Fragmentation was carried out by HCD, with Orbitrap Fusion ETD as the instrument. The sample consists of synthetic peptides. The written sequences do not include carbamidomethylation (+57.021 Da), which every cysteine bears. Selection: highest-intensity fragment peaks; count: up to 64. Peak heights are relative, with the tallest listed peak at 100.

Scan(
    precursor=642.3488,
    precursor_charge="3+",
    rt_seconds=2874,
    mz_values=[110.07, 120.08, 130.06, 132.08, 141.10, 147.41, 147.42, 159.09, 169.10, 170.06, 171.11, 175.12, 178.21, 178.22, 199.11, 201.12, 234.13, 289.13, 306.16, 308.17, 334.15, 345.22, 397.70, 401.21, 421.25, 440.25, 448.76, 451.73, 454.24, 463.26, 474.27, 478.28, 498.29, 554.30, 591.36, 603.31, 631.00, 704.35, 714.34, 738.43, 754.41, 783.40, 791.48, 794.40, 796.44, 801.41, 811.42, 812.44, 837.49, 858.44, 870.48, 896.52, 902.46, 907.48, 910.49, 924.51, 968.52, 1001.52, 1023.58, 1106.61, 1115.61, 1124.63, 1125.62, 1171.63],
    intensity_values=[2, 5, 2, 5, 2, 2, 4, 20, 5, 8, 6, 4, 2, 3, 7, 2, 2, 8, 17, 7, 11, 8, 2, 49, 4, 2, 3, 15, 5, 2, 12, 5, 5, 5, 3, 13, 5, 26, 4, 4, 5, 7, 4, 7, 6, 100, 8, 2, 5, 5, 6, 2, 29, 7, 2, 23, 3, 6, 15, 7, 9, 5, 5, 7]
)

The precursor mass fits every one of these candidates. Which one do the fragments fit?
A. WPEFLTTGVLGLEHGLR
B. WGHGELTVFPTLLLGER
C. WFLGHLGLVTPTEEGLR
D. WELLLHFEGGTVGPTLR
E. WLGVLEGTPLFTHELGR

The answer is WFLGHLGLVTPTEEGLR, option C.

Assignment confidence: almost certain, 99%
Peaks accounted for: 110.07 imm. H, 120.08 imm. F, 159.09 imm. W, 171.11 int(LG), 175.12 y1, 199.11 int(TP), 201.12 int(VT), 306.16 a2, 308.17 int(LGH), 334.15 b2, 345.22 y3, 401.21 y7 2+, 421.25 int(LGHL), 451.73 y8 2+, 474.27 y4, 603.31 y5, 704.35 y6, 754.41 b6, 783.40 y7-H2O, 796.44 y15 2+, 801.41 y7, 811.42 b7, 812.44 b7 13C, 896.52 a8, 902.46 y8, 924.51 b8, 1001.52 y9, 1023.58 b9, 1106.61 b10-H2O, 1124.63 b10, 1125.62 b10 13C, 1171.63 y11